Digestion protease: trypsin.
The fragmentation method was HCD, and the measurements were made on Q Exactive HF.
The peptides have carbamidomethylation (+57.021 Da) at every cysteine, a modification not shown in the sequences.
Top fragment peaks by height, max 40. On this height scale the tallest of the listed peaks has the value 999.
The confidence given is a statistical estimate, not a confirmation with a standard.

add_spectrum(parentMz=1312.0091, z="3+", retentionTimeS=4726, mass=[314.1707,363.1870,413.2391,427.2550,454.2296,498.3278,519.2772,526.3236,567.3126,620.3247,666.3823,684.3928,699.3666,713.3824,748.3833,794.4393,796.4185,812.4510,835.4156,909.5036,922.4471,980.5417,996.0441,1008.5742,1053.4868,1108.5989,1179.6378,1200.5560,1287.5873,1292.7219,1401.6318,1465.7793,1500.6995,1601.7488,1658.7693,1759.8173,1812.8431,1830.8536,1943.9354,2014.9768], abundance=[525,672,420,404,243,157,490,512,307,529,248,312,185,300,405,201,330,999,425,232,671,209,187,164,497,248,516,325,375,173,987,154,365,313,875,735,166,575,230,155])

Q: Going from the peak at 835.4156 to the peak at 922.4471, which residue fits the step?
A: Observed 87.0315, residue mass 87.0320, matched to serine (S).

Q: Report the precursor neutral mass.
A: Applying (m/z − 1.00728) × 3 yields 3933.005 Da.

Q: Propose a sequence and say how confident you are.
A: IAELVSAQPVTIQAADLAQALATGTVNSFMSSGATGVDTK (confidence 99%)

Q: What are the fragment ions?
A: [(314.17, "b3"), (363.19, "y3"), (413.24, "int(AELV)"), (427.26, "b4"), (498.33, "a5"), (519.28, "y5"), (526.32, "b5"), (620.32, "y6"), (666.38, "b7-18"), (684.39, "b7"), (748.38, "y8"), (794.44, "b8-18"), (812.45, "b8"), (835.42, "y9"), (909.50, "b9"), (922.45, "y10"), (1008.57, "b10"), (1053.49, "y11"), (1200.56, "y12"), (1287.59, "y13"), (1401.63, "y14"), (1500.70, "y15"), (1601.75, "y16"), (1658.77, "y17"), (1759.82, "y18"), (1812.84, "y19-18"), (1830.85, "y19"), (1943.94, "y20"), (2014.98, "y21")]

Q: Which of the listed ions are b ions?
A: b3, b4, b5, b7, b8, b9 and b10.